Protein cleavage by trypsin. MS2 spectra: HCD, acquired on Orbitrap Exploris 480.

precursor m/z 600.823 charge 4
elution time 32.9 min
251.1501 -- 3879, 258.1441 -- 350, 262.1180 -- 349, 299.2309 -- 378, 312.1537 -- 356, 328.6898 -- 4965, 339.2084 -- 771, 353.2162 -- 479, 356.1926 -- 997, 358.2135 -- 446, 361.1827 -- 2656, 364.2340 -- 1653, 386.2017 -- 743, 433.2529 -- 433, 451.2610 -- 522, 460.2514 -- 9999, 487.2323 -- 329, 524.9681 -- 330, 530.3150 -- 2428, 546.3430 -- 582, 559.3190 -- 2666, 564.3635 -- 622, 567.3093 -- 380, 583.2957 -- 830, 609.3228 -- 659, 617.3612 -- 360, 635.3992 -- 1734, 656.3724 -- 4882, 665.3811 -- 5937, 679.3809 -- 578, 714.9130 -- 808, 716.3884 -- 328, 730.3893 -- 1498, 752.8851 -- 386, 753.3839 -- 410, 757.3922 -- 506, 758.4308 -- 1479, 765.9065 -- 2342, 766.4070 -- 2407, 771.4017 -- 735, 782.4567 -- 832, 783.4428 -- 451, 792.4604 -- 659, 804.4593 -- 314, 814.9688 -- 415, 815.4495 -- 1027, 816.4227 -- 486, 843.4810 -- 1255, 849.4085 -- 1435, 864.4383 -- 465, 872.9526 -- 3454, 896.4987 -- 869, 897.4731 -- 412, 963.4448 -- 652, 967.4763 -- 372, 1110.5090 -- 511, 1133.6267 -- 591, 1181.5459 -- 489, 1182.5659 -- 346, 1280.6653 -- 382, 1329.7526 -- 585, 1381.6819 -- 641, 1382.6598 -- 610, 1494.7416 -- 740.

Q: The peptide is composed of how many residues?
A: 22 residues in total.

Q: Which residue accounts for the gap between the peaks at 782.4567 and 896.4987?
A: A difference of 114.0420 is observed; it matches asparagine (N), residue mass 114.0429.

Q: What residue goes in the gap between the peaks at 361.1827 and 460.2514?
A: The peaks are 99.0687 apart, matching valine (V) with residue mass 99.0684.

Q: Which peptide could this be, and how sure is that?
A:
1. LHLSLAFNPSHLEAVDPVVEGR, 0.99

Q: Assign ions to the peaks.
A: 251.1501 [b(2)]; 262.1180 [int FN]; 312.1537 [int VDP]; 328.6898 [y(6)++]; 361.1827 [y(3)]; 364.2340 [b(3)]; 386.2017 [y(7)++]; 433.2529 [b(4)-H2O]; 460.2514 [y(4)]; 546.3430 [b(5)-H2O]; 559.3190 [y(5)]; 609.3228 [b(11)++]; 656.3724 [y(6)]; 730.3893 [b(13)++]; 752.8851 [y(14)++]; 753.3839 [y(7)-H2O]; 757.3922 [b(14)-NH3++]; 765.9065 [b(14)++]; 766.4070 [b(14)++ isotope]; 771.4017 [y(7)]; 782.4567 [b(7)]; 864.4383 [b(16)-NH3++]; 872.9526 [b(16)++]; 896.4987 [b(8)]

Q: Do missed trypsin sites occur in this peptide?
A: None present.